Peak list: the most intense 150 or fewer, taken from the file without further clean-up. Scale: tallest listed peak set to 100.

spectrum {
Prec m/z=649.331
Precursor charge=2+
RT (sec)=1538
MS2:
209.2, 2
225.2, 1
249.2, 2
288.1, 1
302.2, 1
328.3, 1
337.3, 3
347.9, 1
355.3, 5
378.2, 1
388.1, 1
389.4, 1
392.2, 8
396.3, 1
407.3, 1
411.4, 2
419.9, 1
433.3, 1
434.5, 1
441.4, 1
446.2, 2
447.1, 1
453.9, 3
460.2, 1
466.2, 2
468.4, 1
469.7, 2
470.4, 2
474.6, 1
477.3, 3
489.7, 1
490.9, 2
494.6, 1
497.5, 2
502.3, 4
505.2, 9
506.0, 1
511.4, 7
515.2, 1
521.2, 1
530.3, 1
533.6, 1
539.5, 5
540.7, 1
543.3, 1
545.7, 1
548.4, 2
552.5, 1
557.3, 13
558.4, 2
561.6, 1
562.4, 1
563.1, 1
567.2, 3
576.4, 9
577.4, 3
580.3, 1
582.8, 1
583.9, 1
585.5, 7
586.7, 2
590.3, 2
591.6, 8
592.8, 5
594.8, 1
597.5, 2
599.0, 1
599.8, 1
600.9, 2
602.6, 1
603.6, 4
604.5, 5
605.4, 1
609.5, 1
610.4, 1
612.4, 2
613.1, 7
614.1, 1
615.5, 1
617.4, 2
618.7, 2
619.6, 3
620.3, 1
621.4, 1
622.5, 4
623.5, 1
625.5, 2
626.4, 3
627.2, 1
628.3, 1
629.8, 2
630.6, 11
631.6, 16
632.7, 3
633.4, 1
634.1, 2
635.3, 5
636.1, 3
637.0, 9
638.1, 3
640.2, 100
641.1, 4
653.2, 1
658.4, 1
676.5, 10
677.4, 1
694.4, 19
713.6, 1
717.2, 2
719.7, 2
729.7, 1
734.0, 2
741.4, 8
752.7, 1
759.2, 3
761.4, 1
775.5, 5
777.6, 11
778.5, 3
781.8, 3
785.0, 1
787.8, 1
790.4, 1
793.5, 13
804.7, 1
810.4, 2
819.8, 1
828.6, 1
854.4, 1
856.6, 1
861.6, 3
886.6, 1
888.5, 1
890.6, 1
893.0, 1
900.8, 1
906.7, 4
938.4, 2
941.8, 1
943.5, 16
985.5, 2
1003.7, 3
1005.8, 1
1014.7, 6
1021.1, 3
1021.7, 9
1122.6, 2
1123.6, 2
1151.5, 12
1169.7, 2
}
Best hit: LYDIVHSDAHK (prob. 0.99)
PTMs: none
Calculated monoisotopic mass: 1296.6463 Da
Explained intensity: 50%
Bonds covered: 9 of 10
From protein: Cyclin-dependent kinase 1 (CDC28, P00546)
Organism: Saccharomyces cerevisiae
Fragment annotation:
355.3,y3
470.4,y4
557.3,y5
694.4,y6
793.5,y7
453.9,y8(2+)
1021.7,y9
511.4,y9(2+)
392.2,b3
505.2,b4
604.5,b5
741.4,b6
943.5,b8
1014.7,b9
1151.5,b10
337.3,y3-18
676.5,y6-18
775.5,y7-18
1003.7,y9-18
477.3,a4
576.4,b10(2+) or a5
640.2,parent-18(2+)
558.4,y5 13C
605.4,b5 13C
677.4,y6-18 13C

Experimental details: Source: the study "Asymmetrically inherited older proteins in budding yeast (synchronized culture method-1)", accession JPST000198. In terms of species, the sample is from Saccharomyces cerevisiae. Alpha-factor G1 arrest, one synchronized cycle with stable isotope amino acid pulse labelling of new proteins, separation of mother and daughter cells, protein fractionation into up to 24 fractions, LC-MS/MS on LTQ Orbitrap. The sample: material: daughter cells; treatment: alpha-factor synchronization; time: one cell cycle after G1 release; fraction: fraction 14. The proteins had been digested by trypsin. Acquired on LTQ Orbitrap. Fragment tolerance: 0.5 m/z.